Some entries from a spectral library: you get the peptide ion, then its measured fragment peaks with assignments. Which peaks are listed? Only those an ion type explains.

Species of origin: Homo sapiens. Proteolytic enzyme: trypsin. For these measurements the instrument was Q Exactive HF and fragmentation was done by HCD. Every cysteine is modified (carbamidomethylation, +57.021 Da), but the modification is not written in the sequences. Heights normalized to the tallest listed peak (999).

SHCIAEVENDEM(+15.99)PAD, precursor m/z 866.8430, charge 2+
141.102 280 internal-PA-CO
169.097 588 internal-PA
205.082 48 y2
225.098 241 b2
277.086 33 internal-EM(+15.99)
302.135 999 y3
385.129 257 b3
392.114 34 internal-DEM(+15.99)
449.168 93 y4
498.214 184 b4
506.156 41 internal-NDEM(+15.99)
569.254 133 b5
680.288 34 b6-H2O
698.290 347 b6
769.368 37 a7
797.362 279 b7
926.410 126 b8
1040.438 35 b9
1138.463 31 b10-NH3
1155.465 117 b10
1171.482 34 y11-CH4SO
1284.520 139 b11
1367.555 105 b12-CH4SO
1431.562 118 b12
Assignment confidence: 99%